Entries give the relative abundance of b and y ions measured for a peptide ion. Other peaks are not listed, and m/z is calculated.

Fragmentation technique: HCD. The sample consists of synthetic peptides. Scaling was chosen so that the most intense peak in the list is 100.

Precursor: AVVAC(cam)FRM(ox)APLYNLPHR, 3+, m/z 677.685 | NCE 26
[
171.11 <55> [b(2)]
175.12 <14> [y(1)]
205.12 <4> [y(3)++]
270.18 <24> [b(3)]
341.22 <7> [b(4)]
400.21 <4> [y(6)++]
409.23 <41> [y(3)]
476.23 <7> [b(8)++]
501.25 <3> [b(5)]
505.28 <13> [y(8)++]
511.75 <11> [b(9)++]
522.31 <8> [y(4)]
560.28 <9> [b(10)++]
616.82 <6> [b(11)++]
636.36 <24> [y(5)]
692.37 <6> [y(11)++]
698.35 <3> [b(12)++]
765.90 <11> [y(12)++]
799.42 <28> [y(6)]
804.42 <2> [b(7)]
811.91 <4> [b(14)++]
845.92 <38> [y(13)++]
881.44 <93> [y(14)++]
912.51 <6> [y(7)]
930.97 <100> [y(15)++]
951.45 <6> [b(8)]
1009.56 <21> [y(8)]
1022.49 <17> [b(9)]
1232.63 <4> [b(11)]
]

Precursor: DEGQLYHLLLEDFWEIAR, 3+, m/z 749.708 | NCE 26
[
175.12 <22> [y(1)]
245.08 <57> [b(2)]
246.16 <28> [y(2)]
302.10 <4> [b(3)]
337.68 <19> [y(5)++]
359.24 <29> [y(3)]
411.22 <13> [y(6)++]
430.16 <14> [b(4)]
478.73 <13> [b(8)++]
488.28 <76> [y(4)]
535.27 <16> [b(9)++]
543.24 <5> [b(5)]
589.80 <11> [y(9)++]
591.81 <17> [b(10)++]
656.33 <12> [b(11)++]
674.36 <100> [y(5)]
713.85 <18> [b(12)++]
771.41 <16> [y(12)++]
821.43 <42> [y(6)]
843.36 <4> [b(7)]
852.94 <20> [y(13)++]
909.48 <20> [y(14)++]
936.46 <69> [y(7)]
956.45 <28> [b(8)]
973.51 <9> [y(15)++]
1002.02 <78> [y(16)++]
1065.50 <54> [y(8)]
1069.53 <54> [b(9)]
1178.58 <31> [y(9)]
1182.62 <29> [b(10)]
1291.67 <5> [y(10)]
1426.68 <14> [b(12)]
]

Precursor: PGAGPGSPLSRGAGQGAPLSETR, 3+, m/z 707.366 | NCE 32
[
155.08 <100> [b(2)]
175.12 <20> [y(1)]
226.12 <76> [b(3)]
276.17 <53> [y(2)]
283.14 <68> [b(4)]
351.69 <16> [y(6)++]
380.19 <4> [b(5)]
492.24 <10> [y(4)]
524.25 <17> [b(7)]
553.29 <4> [b(13)++]
605.33 <5> [y(5)]
645.83 <5> [b(15)++]
650.34 <7> [y(13)++]
693.86 <7> [y(14)++]
702.38 <61> [y(6)]
709.86 <9> [b(17)++]
750.40 <5> [y(15)++]
798.93 <100> [y(16)++]
830.44 <16> [y(8)]
842.44 <21> [y(17)++]
870.95 <36> [y(18)++]
919.48 <85> [y(19)++]
947.99 <69> [y(20)++]
983.51 <28> [y(21)++]
1012.02 <52> [y(22)++]
1015.52 <8> [y(10)]
1143.58 <7> [y(12)]
]

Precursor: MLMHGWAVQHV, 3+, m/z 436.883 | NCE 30
[
118.09 <73> [y(1)]
245.13 <18> [b(2)]
255.15 <96> [y(2)]
383.20 <20> [y(3)]
467.24 <100> [y(8)++]
482.27 <17> [y(4)]
532.76 <24> [y(9)++]
553.31 <29> [y(5)]
589.30 <33> [y(10)++]
739.39 <16> [y(6)]
796.41 <50> [y(7)]
933.47 <18> [y(8)]
]

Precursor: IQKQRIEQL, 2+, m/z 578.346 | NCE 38
[
132.10 <6> [y(1)]
242.15 <30> [b(2)]
260.16 <4> [y(2)]
327.71 <2> [b(5)++]
448.77 <2> [b(7)++]
457.77 <6> [y(7)++]
498.30 <1> [b(4)]
512.80 <19> [b(8)++]
521.80 <2> [y(8)++]
654.40 <12> [b(5)]
658.39 <14> [y(5)]
786.45 <43> [y(6)]
896.53 <16> [b(7)]
914.54 <100> [y(7)]
1024.59 <5> [b(8)]
1042.60 <19> [y(8)]
]

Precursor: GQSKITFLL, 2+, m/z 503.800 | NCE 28
[
132.10 <61> [y(1)]
186.09 <18> [b(2)]
245.19 <31> [y(2)]
273.12 <3> [b(3)]
308.18 <1> [b(6)++]
381.71 <4> [b(7)++]
392.25 <2> [y(3)]
401.21 <3> [b(4)]
438.25 <3> [b(8)++]
475.29 <5> [y(8)++]
493.30 <1> [y(4)]
514.30 <11> [b(5)]
606.39 <1> [y(5)]
615.35 <15> [b(6)]
762.41 <100> [b(7)]
821.51 <24> [y(7)]
875.50 <36> [b(8)]
]

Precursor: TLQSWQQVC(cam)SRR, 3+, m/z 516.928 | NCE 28
[
175.12 <1> [y(1)]
215.14 <10> [b(2)]
289.65 <1> [y(4)++]
339.18 <1> [y(5)++]
343.20 <1> [b(3)]
403.21 <2> [y(6)++]
418.25 <1> [y(3)]
430.23 <1> [b(4)]
467.24 <4> [y(7)++]
560.28 <7> [y(8)++]
578.28 <1> [y(4)]
603.79 <38> [y(9)++]
616.31 <1> [b(5)]
667.82 <100> [y(10)++]
724.36 <5> [y(11)++]
805.41 <1> [y(6)]
]